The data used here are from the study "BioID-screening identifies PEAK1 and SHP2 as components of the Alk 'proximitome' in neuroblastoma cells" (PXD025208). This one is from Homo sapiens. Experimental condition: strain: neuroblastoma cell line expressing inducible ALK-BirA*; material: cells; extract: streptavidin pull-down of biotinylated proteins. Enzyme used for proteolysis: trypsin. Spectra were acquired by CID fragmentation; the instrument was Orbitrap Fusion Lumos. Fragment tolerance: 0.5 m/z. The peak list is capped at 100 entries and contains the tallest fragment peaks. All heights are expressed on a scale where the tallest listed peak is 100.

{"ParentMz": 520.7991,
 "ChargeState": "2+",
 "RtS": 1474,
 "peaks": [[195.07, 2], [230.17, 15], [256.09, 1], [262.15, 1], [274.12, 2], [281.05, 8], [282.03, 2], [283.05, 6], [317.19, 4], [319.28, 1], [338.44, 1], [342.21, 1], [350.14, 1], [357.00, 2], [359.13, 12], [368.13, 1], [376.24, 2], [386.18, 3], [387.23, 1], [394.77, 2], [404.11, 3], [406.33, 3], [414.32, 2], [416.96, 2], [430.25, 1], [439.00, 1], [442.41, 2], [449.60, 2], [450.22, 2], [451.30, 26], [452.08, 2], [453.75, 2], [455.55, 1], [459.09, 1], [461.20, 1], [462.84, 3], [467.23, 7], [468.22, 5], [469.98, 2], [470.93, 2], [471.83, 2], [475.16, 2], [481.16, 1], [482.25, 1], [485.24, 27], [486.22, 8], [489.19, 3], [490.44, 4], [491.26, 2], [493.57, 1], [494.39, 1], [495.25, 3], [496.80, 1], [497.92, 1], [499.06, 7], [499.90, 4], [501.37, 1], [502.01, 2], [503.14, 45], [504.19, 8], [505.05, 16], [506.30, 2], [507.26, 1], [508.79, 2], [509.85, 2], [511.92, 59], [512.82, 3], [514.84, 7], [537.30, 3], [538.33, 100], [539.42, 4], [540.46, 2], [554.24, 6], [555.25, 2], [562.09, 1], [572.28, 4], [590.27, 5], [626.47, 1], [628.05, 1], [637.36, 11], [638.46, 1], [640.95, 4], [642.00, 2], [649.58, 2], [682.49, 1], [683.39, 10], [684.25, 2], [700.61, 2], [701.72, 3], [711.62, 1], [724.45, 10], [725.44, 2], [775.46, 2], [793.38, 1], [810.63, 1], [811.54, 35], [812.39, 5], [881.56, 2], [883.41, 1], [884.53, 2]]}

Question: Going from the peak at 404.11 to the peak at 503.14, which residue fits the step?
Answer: Taking the difference yields 99.03, in agreement with valine (V), residue mass 99.07.

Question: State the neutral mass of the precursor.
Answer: It is 1039.584 Da, since (m/z − 1.00728) × 2 gives that value.

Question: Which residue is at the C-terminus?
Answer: K, lysine.

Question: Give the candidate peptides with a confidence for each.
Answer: TQSSVSK[TMTpro]
Est. probability: 99%

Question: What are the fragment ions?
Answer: y1 = 451.30, y2 = 538.33, y3 = 637.36, y4 = 724.45, y5 = 811.54, y5^2 = 406.33, b2 = 230.17, b3 = 317.19, b4 = 404.11, b5 = 503.14, b6 = 590.27, b4-18 = 386.18, b5-18 = 485.24, b6-18 = 572.28, parent-18^2 = 511.92, b4-18 M+1 = 387.23, b5 M+1 = 504.19, y2 M+1 = 539.42, y3 M+1 = 638.46, y4 M+1 = 725.44, y5 M+1 = 812.39

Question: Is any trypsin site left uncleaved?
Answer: Missed sites: 0.

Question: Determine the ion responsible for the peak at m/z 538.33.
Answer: What appears at m/z 538.33 is y2, namely the last 2 residues (SK), charge 1+.

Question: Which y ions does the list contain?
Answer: y1, y2, y3, y4 and y5.